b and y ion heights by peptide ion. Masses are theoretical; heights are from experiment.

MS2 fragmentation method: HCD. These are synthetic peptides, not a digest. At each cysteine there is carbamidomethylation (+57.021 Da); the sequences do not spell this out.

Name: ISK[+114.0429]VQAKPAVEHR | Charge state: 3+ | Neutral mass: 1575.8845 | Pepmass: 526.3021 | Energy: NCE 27
ProductMz & RA & label \\
175.119 & 4 & y1 \\
201.123 & 7 & b2 \\
312.178 & 9 & y2 \\
354.693 & 28 & y6^2+ \\
418.741 & 4 & y7^2+ \\
435.264 & 3 & b7^2+ \\
441.220 & 4 & y3 \\
443.261 & 4 & b3 \\
454.259 & 3 & y8^2+ \\
483.790 & 1 & b8^2+ \\
518.288 & 8 & y9^2+ \\
519.309 & 1 & b9^2+ \\
540.289 & 5 & y4 \\
542.330 & 4 & b4 \\
567.823 & 22 & y10^2+ \\
611.326 & 6 & y5 \\
633.364 & 1 & b11^2+ \\
670.388 & 4 & b5 \\
688.891 & 38 & y11^2+ \\
701.894 & 1 & b12^2+ \\
708.379 & 56 & y6 \\
732.408 & 100 & y12^2+ \\
741.425 & 11 & b6 \\
836.474 & 2 & y7 \\
869.520 & 2 & b7 \\
907.511 & 2 & y8 \\
1035.569 & 2 & y9 \\
1134.638 & 1 & y10 \\
END

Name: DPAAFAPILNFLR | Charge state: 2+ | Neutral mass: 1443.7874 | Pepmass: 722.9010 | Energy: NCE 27
ProductMz & RA & label \\
175.119 & 2 & y1 \\
213.087 & 11 & b2 \\
284.124 & 41 & b3 \\
355.161 & 46 & b4 \\
435.271 & 1 & y3 \\
436.771 & 5 & y7^2+ \\
472.290 & 1 & y8^2+ \\
502.230 & 30 & b5 \\
549.314 & 3 & y4 \\
573.267 & 46 & b6 \\
662.398 & 3 & y5 \\
665.388 & 3 & y12^2+ \\
775.482 & 2 & y6 \\
872.535 & 100 & y7 \\
896.488 & 1 & b9 \\
943.572 & 49 & y8 \\
1090.641 & 60 & y9 \\
1161.678 & 21 & y10 \\
1232.715 & 7 & y11 \\
END

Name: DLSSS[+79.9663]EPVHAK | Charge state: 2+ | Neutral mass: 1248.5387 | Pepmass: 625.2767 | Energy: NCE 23
ProductMz & RA & label \\
147.113 & 10 & y1 \\
218.150 & 20 & y2 \\
229.118 & 52 & b2 \\
316.150 & 33 & b3 \\
355.209 & 16 & y3 \\
403.182 & 3 & b4 \\
467.705 & 4 & y8^2+ \\
511.221 & 100 & y9^2+ \\
551.330 & 49 & y5 \\
680.373 & 13 & y6 \\
699.223 & 4 & b6 \\
847.371 & 22 & y7 \\
895.344 & 3 & b8 \\
934.403 & 30 & y8 \\
1021.435 & 66 & y9 \\
1032.403 & 13 & b9 \\
1103.441 & 9 & b10 \\
END

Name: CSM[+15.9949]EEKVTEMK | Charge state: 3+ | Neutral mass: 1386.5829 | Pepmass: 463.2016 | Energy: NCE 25
ProductMz & RA & label \\
147.113 & 48 & y1 \\
248.070 & 17 & b2 \\
278.153 & 81 & y2 \\
304.160 & 7 & y5^2+ \\
368.207 & 18 & y6^2+ \\
395.105 & 8 & b3 \\
407.196 & 6 & y3 \\
432.728 & 28 & y7^2+ \\
440.681 & 5 & b7^2+ \\
491.204 & 8 & b8^2+ \\
497.250 & 26 & y8^2+ \\
508.244 & 57 & y4 \\
524.148 & 21 & b4 \\
555.726 & 19 & b9^2+ \\
570.767 & 100 & y9^2+ \\
607.312 & 43 & y5 \\
614.283 & 95 & y10^2+ \\
621.246 & 4 & b10^2+ \\
653.191 & 19 & b5 \\
735.407 & 6 & y6 \\
781.286 & 6 & b6 \\
864.450 & 4 & y7 \\
993.492 & 4 & y8 \\
END

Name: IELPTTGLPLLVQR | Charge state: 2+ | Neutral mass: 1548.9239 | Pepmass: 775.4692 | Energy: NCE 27
ProductMz & RA & label \\
175.119 & 2 & y1 \\
243.134 & 50 & b2 \\
303.178 & 6 & y2 \\
356.218 & 14 & b3 \\
402.246 & 5 & y3 \\
515.330 & 3 & y4 \\
554.318 & 1 & b5 \\
597.864 & 100 & y11^2+ \\
654.406 & 48 & y12^2+ \\
655.366 & 3 & b6 \\
712.388 & 5 & b7 \\
725.467 & 54 & y6 \\
825.472 & 7 & b8 \\
838.551 & 6 & y7 \\
895.572 & 21 & y8 \\
996.620 & 15 & y9 \\
1097.668 & 10 & y10 \\
1194.720 & 57 & y11 \\
1307.805 & 4 & y12 \\
END

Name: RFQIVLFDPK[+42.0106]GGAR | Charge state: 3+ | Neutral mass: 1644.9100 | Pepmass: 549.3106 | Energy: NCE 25
ProductMz & RA & label \\
273.163 & 2 & b4^2+ \\
303.178 & 1 & y3 \\
314.182 & 100 & y6^2+ \\
322.698 & 17 & b5^2+ \\
360.199 & 15 & y4 \\
371.696 & 20 & y7^2+ \\
379.240 & 7 & b6^2+ \\
432.235 & 7 & b3 \\
445.230 & 6 & y8^2+ \\
452.774 & 2 & b7^2+ \\
501.772 & 3 & y9^2+ \\
530.305 & 6 & y5 \\
545.319 & 27 & b4 \\
627.357 & 88 & y6 \\
644.388 & 56 & b5 \\
742.384 & 30 & y7 \\
757.472 & 54 & b6 \\
889.453 & 21 & y8 \\
904.540 & 15 & b7 \\
1002.537 & 12 & y9 \\
1019.567 & 42 & b8 \\
END

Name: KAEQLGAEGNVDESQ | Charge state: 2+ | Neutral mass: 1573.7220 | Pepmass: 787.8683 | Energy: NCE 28
ProductMz & RA & label \\
147.076 & 58 & y1 \\
200.139 & 3 & b2 \\
234.108 & 100 & y2 \\
329.182 & 6 & b3 \\
363.151 & 8 & y3 \\
457.241 & 7 & b4 \\
478.178 & 15 & y4 \\
499.749 & 6 & b10^2+ \\
549.283 & 8 & b11^2+ \\
570.325 & 23 & b5 \\
577.246 & 5 & y5 \\
606.796 & 8 & b12^2+ \\
627.346 & 7 & b6 \\
671.318 & 6 & b13^2+ \\
691.289 & 1 & y6 \\
698.383 & 22 & b7 \\
714.834 & 5 & b14^2+ \\
748.311 & 6 & y7 \\
827.426 & 25 & b8 \\
877.353 & 5 & y8 \\
884.447 & 6 & b9 \\
948.391 & 2 & y9 \\
998.490 & 17 & b10 \\
1005.412 & 6 & y10 \\
1097.559 & 32 & b11 \\
1118.496 & 4 & y11 \\
1212.585 & 19 & b12 \\
1341.628 & 23 & b13 \\
1428.660 & 8 & b14 \\
END

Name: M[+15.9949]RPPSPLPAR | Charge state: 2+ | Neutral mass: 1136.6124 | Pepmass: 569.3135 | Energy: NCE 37
ProductMz & RA & label \\
175.119 & 28 & y1 \\
277.176 & 1 & y5^2+ \\
304.144 & 11 & b2 \\
341.671 & 1 & b6^2+ \\
343.209 & 6 & y3 \\
369.219 & 5 & y7^2+ \\
417.745 & 40 & y8^2+ \\
495.796 & 10 & y9^2+ \\
553.346 & 9 & y5 \\
585.281 & 3 & b5 \\
640.378 & 5 & y6 \\
737.430 & 14 & y7 \\
795.418 & 8 & b7 \\
834.483 & 100 & y8 \\
963.508 & 3 & b9 \\
END

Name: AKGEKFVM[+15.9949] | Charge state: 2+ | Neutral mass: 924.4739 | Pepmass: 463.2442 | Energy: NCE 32
ProductMz & RA & label \\
166.053 & 100 & y1 \\
200.139 & 25 & b2 \\
265.122 & 13 & y2 \\
380.721 & 4 & b7^2+ \\
386.203 & 5 & b4 \\
412.190 & 10 & y3 \\
427.726 & 27 & y7^2+ \\
514.298 & 6 & b5 \\
540.285 & 16 & y4 \\
661.367 & 8 & b6 \\
669.328 & 5 & y5 \\
726.349 & 94 & y6 \\
760.435 & 11 & b7 \\
END

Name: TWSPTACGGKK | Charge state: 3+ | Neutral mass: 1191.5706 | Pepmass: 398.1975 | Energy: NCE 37
ProductMz & RA & label \\
147.113 & 45 & y1 \\
275.144 & 6 & y5^2+ \\
275.208 & 22 & y2 \\
288.134 & 49 & b2 \\
310.663 & 5 & y6^2+ \\
332.229 & 16 & y3 \\
361.187 & 4 & y7^2+ \\
375.166 & 14 & b3 \\
389.251 & 58 & y4 \\
409.713 & 36 & y8^2+ \\
549.281 & 73 & y5 \\
620.318 & 81 & y6 \\
721.366 & 100 & y7 \\
818.419 & 20 & y8 \\
905.451 & 4 & y9 \\
END

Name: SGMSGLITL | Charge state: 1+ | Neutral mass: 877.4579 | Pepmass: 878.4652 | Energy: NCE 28
ProductMz & RA & label \\
233.150 & 10 & y2 \\
420.155 & 18 & b5 \\
533.239 & 100 & b6 \\
646.323 & 51 & b7 \\
747.371 & 18 & b8 \\
END

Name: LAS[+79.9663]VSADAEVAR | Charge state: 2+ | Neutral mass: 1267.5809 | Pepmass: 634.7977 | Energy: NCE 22
ProductMz & RA & label \\
175.119 & 6 & y1 \\
185.128 & 16 & b2 \\
246.156 & 7 & y2 \\
345.224 & 5 & y3 \\
352.127 & 13 & b3 \\
474.267 & 8 & y4 \\
538.227 & 4 & b5 \\
542.737 & 5 & y10^2+ \\
545.304 & 13 & y5 \\
578.256 & 8 & y11^2+ \\
660.331 & 20 & y6 \\
724.291 & 3 & b7 \\
731.368 & 31 & y7 \\
818.400 & 100 & y8 \\
917.469 & 15 & y9 \\
1023.439 & 3 & b10 \\
1084.467 & 20 & y10 \\
1155.504 & 3 & y11 \\
END

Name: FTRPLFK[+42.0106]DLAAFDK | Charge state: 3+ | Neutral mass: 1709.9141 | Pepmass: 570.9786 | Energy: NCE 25
ProductMz & RA & label \\
147.113 & 4 & y1 \\
249.123 & 7 & b2 \\
262.140 & 9 & y2 \\
308.184 & 2 & b5^2+ \\
332.687 & 5 & y6^2+ \\
381.719 & 6 & b6^2+ \\
405.224 & 13 & b3 \\
409.208 & 14 & y3 \\
466.771 & 60 & b7^2+ \\
475.253 & 22 & y8^2+ \\
480.245 & 32 & y4 \\
524.285 & 50 & b8^2+ \\
548.787 & 19 & y9^2+ \\
551.282 & 68 & y5 \\
580.827 & 25 & b9^2+ \\
615.361 & 29 & b5 \\
616.345 & 21 & b10^2+ \\
651.864 & 5 & b11^2+ \\
653.856 & 13 & y11^2+ \\
664.366 & 31 & y6 \\
731.906 & 34 & y12^2+ \\
762.430 & 34 & b6 \\
779.393 & 100 & y7 \\
782.430 & 48 & y13^2+ \\
932.535 & 9 & b7 \\
949.499 & 21 & y8 \\
1047.562 & 30 & b8 \\
1096.567 & 4 & y9 \\
END

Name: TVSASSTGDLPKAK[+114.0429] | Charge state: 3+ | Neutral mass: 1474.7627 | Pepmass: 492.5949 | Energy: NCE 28
ProductMz & RA & label \\
131.081 & 9 & y1^2+ \\
201.123 & 43 & b2 \\
261.156 & 7 & y1 \\
279.174 & 8 & y4^2+ \\
288.155 & 7 & b3 \\
332.193 & 8 & y2 \\
335.716 & 1 & y5^2+ \\
359.193 & 2 & b4 \\
446.225 & 2 & b5 \\
460.288 & 5 & y3 \\
472.264 & 5 & y8^2+ \\
515.780 & 3 & y9^2+ \\
557.341 & 100 & y4 \\
559.296 & 8 & y10^2+ \\
594.815 & 3 & y11^2+ \\
608.314 & 1 & b13^2+ \\
638.331 & 15 & y12^2+ \\
670.425 & 16 & y5 \\
691.326 & 2 & b8 \\
785.452 & 14 & y6 \\
806.353 & 10 & b9 \\
842.473 & 34 & y7 \\
943.521 & 16 & y8 \\
1030.553 & 8 & y9 \\
1117.585 & 6 & y10 \\
END